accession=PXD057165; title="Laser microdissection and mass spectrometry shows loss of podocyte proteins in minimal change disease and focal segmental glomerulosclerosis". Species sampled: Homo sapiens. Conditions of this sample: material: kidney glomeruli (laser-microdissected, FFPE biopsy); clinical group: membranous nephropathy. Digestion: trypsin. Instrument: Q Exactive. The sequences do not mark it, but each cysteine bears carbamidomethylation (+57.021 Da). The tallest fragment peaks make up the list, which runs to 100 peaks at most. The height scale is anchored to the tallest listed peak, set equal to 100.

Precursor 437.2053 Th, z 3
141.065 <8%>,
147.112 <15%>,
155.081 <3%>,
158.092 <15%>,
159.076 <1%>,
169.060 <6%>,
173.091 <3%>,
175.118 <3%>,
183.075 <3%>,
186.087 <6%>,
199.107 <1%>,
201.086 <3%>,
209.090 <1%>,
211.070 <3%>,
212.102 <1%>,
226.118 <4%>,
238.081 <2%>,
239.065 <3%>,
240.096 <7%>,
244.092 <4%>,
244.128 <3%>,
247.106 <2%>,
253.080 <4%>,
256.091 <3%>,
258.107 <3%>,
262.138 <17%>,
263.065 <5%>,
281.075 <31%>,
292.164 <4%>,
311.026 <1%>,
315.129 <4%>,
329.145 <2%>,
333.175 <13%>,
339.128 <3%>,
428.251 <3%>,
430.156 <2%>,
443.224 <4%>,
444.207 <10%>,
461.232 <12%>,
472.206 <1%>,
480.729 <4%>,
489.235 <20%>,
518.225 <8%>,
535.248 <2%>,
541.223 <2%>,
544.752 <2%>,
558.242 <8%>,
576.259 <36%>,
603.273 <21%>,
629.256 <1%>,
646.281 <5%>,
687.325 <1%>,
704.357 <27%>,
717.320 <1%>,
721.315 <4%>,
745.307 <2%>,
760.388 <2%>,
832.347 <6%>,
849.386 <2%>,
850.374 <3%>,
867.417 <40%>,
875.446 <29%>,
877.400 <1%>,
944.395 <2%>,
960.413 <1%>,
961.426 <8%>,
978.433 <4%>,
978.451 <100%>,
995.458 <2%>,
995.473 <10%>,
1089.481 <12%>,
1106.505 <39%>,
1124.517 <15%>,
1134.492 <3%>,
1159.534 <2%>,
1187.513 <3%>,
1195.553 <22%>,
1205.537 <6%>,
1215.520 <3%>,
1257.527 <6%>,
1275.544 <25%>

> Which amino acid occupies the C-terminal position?
It is lysine (K).

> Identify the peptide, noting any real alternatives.
NAEQYKDQADK, 99%

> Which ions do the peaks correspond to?
147.112 [y1]; 158.092 [a2]; 169.060 [b2-NH3]; 173.091 [internal AE-CO]; 183.075 [internal AE-H2O]; 186.087 [b2]; 201.086 [internal AE]; 240.096 [internal EQ-H2O]; 244.092 [internal DQ]; 244.128 [y2-H2O]; 258.107 [internal EQ]; 262.138 [y2]; 292.164 [internal YK]; 315.129 [b3]; 329.145 [internal AEQ]; 333.175 [y3]; 430.156 [internal DQAD]; 443.224 [y4-H2O]; 444.207 [y4-NH3]; 461.232 [y4]; 489.235 [y8-H2O^2+]; 535.248 [internal QYKD]; 576.259 [y5]; 687.325 [y6-NH3]; 704.357 [y6]; 717.320 [b6-NH3]; 832.347 [b7-NH3]; 867.417 [y7]; 978.451 [y8-NH3]; 995.473 [y8]; 1106.505 [y9-H2O]; 1124.517 [y9]; 1195.553 [y10]